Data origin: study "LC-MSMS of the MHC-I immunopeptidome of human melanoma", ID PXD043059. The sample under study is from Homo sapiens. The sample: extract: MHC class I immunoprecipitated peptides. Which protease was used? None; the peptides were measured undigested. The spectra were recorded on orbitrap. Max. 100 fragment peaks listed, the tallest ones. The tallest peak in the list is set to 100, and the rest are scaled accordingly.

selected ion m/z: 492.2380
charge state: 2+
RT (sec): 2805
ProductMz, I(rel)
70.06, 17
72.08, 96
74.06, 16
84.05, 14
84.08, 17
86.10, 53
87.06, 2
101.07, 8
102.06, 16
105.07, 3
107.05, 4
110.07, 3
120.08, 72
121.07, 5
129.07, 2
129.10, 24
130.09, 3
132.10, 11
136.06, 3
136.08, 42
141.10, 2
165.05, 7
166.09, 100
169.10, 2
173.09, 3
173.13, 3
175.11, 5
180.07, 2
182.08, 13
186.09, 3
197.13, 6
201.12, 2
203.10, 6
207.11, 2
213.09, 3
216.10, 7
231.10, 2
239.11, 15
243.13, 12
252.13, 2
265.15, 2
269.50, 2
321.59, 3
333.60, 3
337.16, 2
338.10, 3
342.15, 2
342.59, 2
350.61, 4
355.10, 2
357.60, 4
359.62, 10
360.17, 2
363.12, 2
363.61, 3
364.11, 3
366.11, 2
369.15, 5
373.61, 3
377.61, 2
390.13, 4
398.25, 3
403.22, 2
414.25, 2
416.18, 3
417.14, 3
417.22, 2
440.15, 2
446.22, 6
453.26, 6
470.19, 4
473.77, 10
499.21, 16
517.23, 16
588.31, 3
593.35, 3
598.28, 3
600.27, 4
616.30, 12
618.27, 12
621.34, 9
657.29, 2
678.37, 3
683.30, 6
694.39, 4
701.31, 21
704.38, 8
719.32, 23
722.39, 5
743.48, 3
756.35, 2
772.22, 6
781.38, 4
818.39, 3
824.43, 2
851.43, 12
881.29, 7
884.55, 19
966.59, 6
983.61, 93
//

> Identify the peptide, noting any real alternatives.
TTKDGDTVF
Match probability: 99%

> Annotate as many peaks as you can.
166.09 (y1), 72.08 (immonium V), 120.08 (immonium F), 719.32 (b7), 701.31 (b7-H2O), 84.08 (immonium K-NH3), 74.06 (a1), 618.27 (b6), 446.22 (b4), 203.10 (b2), 175.11 (a2), 600.27 (b6-H2O), 781.38 (y7), 416.18 (internal KDGD), 818.39 (b8), 265.15 (y2)

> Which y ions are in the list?
y1, y2 and y7.

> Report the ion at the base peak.
The annotation at m/z 166.09 is y1, which stands for the last residue (F), charge 1+.